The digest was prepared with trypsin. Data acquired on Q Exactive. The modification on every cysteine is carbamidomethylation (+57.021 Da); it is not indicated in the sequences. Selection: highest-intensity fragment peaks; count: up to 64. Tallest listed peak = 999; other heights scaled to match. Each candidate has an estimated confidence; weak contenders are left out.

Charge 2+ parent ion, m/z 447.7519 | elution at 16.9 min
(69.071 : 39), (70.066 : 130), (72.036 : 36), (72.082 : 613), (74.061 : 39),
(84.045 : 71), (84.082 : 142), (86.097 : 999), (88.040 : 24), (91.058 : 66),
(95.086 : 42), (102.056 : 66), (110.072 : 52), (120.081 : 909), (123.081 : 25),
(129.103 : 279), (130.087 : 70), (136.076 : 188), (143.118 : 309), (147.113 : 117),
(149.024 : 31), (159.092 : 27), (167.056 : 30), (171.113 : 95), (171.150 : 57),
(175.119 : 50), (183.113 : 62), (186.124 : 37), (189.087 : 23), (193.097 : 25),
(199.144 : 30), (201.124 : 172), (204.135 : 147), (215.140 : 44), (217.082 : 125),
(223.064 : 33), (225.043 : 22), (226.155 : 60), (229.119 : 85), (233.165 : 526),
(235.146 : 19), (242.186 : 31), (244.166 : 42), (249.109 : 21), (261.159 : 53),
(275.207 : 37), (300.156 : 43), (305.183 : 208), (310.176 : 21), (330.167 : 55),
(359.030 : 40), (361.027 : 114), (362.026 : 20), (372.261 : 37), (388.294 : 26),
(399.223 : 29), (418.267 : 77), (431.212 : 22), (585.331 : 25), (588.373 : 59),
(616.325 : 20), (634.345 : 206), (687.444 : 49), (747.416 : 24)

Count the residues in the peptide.
Residue count: 8.

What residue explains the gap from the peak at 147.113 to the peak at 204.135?
The gap amounts to 57.022; the matching residue is glycine (G) at residue mass 57.021.

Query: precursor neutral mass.
893.489 Da, the result of (m/z minus 1.00728) times 2.

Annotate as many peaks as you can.
y1: 147.113
y2: 204.135
y3: 305.183
y4: 418.267
y6: 634.345
b2: 261.159
y1-H2O: 129.103
y1-NH3: 130.087
y2-H2O: 186.124
y4-NH3++: 201.124
y6-H2O: 616.325
a2: 233.165
internal SE-CO: 189.087
internal LT: 215.140
internal SE: 217.082
internal ISE: 330.167
internal SELT: 431.212
imm. T: 74.061
imm. E-H2O: 84.045
imm. K-NH3: 84.082
imm. L/I: 86.097
imm. E: 102.056
imm. F: 120.081

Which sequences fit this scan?
- FISELTGK (0.99)

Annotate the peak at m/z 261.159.
The m/z 261.159 peak is b2, meaning the first 2 residues (FI), charge 1+.

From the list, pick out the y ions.
y1, y2, y3, y4 and y6.

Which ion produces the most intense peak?
That peak, m/z 86.097, is imm. L/I: the immonium ion of leucine or isoleucine.

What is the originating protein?
Putative general secretion pathway protein D (NITMOv2_4575, A0A0K2GJ26), residues 103 to 110.